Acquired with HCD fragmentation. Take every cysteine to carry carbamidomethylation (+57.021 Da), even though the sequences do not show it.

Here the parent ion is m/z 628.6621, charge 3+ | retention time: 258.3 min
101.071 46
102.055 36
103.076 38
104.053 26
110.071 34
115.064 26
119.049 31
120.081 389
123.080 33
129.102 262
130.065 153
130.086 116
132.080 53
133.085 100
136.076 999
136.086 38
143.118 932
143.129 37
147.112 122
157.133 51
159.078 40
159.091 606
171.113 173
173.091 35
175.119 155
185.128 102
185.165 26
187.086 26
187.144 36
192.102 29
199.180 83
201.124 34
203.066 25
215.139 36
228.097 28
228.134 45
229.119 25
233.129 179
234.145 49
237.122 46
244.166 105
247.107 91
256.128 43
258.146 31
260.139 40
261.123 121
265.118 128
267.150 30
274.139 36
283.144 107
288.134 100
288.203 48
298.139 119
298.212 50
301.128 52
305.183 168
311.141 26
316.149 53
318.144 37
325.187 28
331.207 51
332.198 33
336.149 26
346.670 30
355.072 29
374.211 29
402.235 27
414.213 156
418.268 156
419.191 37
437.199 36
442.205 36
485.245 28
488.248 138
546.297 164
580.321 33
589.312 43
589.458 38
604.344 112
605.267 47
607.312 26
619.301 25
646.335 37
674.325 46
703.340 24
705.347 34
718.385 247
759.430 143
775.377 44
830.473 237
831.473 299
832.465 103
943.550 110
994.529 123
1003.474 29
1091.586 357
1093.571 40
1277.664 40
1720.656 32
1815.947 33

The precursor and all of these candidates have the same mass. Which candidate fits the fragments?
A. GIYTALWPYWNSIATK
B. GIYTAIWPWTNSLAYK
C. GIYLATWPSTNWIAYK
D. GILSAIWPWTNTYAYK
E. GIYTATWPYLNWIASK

GIYTATWPYLNWIASK, labeled E. Number of matched b and y ions: 2 for A, 2 for B, 2 for C, 2 for D and 13 for E.

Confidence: 0.99
Marked peaks:
  136.076 immonium Y
  143.118 a(2)
  159.091 immonium W
  1091.586 y(9)
  831.473 y(7)
  129.102 y(1)-H2O
  718.385 y(6)
  233.129 internal PY-CO
  171.113 b(2)
  305.183 y(3)
  546.297 y(9)^2
  418.268 y(4)
  414.213 internal LNW
  488.248 b(5)-H2O
  265.118 internal YT
  994.529 y(8)
  147.112 y(1)
  261.123 internal PY
  130.086 y(1)-NH3
  604.344 y(5)
  185.128 internal IA
  288.134 internal TW
  247.107 internal YT-H2O
  301.128 internal NW
  157.133 internal IA-CO
  234.145 y(2)
  674.325 internal PYLNW
  237.122 internal YT-CO
  228.134 internal LN
  775.377 b(7)-H2O
  256.128 internal TAT-H2O
  1277.664 y(10)
  260.139 internal TW-CO
  274.139 internal TAT
  437.199 internal YTAT
  173.091 internal TA
  201.124 y(4)-NH3^2
  607.312 b(6)